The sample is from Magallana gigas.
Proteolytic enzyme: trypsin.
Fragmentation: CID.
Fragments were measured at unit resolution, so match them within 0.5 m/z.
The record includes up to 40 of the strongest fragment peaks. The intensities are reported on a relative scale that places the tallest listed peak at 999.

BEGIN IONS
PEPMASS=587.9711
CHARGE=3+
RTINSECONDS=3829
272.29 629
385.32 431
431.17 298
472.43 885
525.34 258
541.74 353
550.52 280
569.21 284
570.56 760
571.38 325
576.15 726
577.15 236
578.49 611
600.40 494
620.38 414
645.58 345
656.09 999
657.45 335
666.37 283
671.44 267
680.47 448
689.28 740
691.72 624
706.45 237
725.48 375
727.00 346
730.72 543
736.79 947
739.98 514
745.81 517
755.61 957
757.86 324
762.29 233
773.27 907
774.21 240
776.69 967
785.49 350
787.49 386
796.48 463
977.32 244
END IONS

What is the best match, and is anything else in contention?
1. VALFGDMGSVNAQSLPR	confident

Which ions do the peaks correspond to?
272.29 y2+, 385.32 y3+, 472.43 y4+, 600.40 y5+, 666.37 y13++, 671.44 y6+, 689.28 b14++, 706.45 a7+, 739.98 y14++, 745.81 b15++, 785.49 y7+, 796.48 y15++